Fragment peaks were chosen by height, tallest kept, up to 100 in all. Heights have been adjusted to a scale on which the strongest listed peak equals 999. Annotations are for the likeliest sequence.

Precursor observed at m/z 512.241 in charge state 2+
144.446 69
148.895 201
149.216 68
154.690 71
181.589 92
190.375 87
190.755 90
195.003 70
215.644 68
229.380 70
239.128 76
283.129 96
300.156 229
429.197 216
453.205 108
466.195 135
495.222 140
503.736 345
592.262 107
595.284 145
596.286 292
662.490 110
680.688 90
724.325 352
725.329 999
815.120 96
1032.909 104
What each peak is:
- 595.284: y_4
- 724.325: y_5 +E
- 300.156: b_2 +DK[Propionyl]
- 429.197: b_3 +E
- 592.262: b_4 +Y
- 283.129: b_2-NH3
Proposed peptides:
  DK[Propionyl]EYQER - 85%
Modifications: propionylation on K2; Chemical formula: C43H66N12O17; Monoisotopic mass: 1022.4669 Da; Share of listed intensity explained: 25%; Cleavages seen: 3 of 6; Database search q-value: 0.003; Protein: Uncharacterized protein (NVIE_007860, A0A060HI81); Observed mass: 1022.467 Da; Stretches of unproven order: D1-K2, Q5-R7

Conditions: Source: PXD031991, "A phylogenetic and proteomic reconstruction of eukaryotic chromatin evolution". Protein digestion was performed with trypsin. Acquisition: CID on Orbitrap Fusion Lumos.